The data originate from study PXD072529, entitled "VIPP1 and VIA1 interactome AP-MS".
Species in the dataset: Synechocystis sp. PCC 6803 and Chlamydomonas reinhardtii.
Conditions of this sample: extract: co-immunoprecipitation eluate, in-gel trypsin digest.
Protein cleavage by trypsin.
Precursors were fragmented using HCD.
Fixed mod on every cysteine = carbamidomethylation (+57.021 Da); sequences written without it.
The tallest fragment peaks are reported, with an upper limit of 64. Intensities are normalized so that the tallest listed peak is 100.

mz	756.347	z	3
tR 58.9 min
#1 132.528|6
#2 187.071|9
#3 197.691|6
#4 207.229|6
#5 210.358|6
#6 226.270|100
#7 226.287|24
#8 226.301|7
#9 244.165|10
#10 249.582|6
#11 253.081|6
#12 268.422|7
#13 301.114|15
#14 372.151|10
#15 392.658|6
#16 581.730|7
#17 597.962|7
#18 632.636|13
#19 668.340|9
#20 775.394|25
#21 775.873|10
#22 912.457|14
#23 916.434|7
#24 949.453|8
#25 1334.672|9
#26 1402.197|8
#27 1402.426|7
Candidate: DANAPTM[Oxidation]ESPEPVHPSFEAPK (fairly high, 90%)
Modifications: oxidation on M7; Molecular formula: C98H147N25O35S; Calculated monoisotopic mass: 2266.0212 Da; Share of listed intensity explained: 29%; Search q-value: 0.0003; Observed mass: 2266.019 Da; Order not shown by the fragments: D1-A2, P5-M7, E8-S9, P10-V13, P15-A19, P20-K21
Explained peaks:
mz,ion
244.17,y2+
775.39,y7+
912.46,y8+
1334.67,y12+
775.87,y14++
187.07,b2+
301.11,b3+
372.15,b4+